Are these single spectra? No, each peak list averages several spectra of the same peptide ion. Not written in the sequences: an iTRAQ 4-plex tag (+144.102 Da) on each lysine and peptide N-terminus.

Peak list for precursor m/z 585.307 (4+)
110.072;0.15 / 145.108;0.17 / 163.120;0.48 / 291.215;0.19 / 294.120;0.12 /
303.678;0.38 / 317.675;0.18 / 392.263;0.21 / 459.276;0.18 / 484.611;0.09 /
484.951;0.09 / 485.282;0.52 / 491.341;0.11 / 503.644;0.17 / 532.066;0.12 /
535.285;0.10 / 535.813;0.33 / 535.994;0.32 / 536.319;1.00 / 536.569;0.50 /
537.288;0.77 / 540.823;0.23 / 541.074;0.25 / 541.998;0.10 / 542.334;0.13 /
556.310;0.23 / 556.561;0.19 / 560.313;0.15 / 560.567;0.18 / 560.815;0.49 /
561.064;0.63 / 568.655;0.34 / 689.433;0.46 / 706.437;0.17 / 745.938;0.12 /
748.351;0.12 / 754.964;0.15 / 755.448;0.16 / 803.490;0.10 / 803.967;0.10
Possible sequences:
1. VSHS(+79.97)PPPKQRS(+79.97)PTVTK	75%
2. VS(+79.97)HSPPPKQRS(+79.97)PTVTK	10%
Positional isomers that this scan does not fully resolve.
Protein match: Serine/arginine repetitive matrix protein 1 (Srrm1, Q52KI8)
Residues: 654-669
What each peak is, taking the likeliest candidate: 110.072 imm H; 145.108 tag ion; 291.215 y1; 317.675 b5-H3PO4 2+; 392.263 y2; 491.341 y3; 536.319 y11 3+; 537.288 b4-H3PO4; 560.815 p-H3PO4 4+; 561.064 p-H3PO4 4+ isotope; 568.655 y12 3+; 689.433 y5; 706.437 y10-H3PO4 2+; 754.964 y11-H3PO4 2+; 755.448 y10 2+; 803.490 y12-H3PO4 2+; 803.967 y11 2+

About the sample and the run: The sample derives from Mus musculus. Ion dissociation was performed by HCD.